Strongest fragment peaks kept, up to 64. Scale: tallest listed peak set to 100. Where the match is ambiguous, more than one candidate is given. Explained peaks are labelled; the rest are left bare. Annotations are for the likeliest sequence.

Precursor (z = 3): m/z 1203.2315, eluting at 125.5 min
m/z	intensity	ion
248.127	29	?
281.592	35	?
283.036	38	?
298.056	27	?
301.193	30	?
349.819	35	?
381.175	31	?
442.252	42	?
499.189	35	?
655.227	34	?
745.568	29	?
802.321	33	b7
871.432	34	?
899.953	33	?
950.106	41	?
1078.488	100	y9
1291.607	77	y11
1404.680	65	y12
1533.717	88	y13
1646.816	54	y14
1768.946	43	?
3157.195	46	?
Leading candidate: EVQDSENTTSPLMTSGGQVIELNVTEQEDSELK
Posterior probability: 60%
Could also be: nothing close
Neutral mass: 3606.673 Da

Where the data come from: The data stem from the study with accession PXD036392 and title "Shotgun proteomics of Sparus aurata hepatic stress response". Sample organism: Sparus aurata. The sample: material: liver; trial: overcrowding; time: 54 days. Protein digestion was performed with trypsin. What were the spectra measured on? Q Exactive.